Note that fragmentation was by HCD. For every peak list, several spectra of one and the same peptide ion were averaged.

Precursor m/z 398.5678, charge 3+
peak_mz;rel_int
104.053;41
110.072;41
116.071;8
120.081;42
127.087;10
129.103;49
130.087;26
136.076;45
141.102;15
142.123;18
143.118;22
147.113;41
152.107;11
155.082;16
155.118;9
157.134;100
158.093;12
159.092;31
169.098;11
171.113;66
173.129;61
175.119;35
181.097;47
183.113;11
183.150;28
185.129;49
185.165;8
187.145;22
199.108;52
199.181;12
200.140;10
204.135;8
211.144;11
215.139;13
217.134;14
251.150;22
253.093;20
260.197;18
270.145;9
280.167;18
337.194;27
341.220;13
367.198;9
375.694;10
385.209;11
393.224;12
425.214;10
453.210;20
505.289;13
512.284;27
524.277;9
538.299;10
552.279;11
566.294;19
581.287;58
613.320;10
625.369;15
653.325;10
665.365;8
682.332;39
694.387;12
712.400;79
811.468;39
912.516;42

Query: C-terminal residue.
Lysine, K.

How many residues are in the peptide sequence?
Its length is 11 residues.

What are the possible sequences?
IAPTVSIDHLK [very strong, 99%]

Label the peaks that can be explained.
y1 +K = 147.113; y2 +L = 260.197; y4 +DH = 512.284; y5 +I = 625.369; y6 +S = 712.400; y7 +V = 811.468; y8 +T = 912.516; y9++ +P = 505.289; y9+++ = 337.194; b2 +IA = 185.129; y1-H2O = 129.103; y1-NH3 = 130.087; y6-H2O = 694.387; a2 = 157.134; internal-APT = 270.145; internal-PTVS = 385.209; internal-SIDH = 453.210; internal-PTVSID = 613.320; imm H = 110.072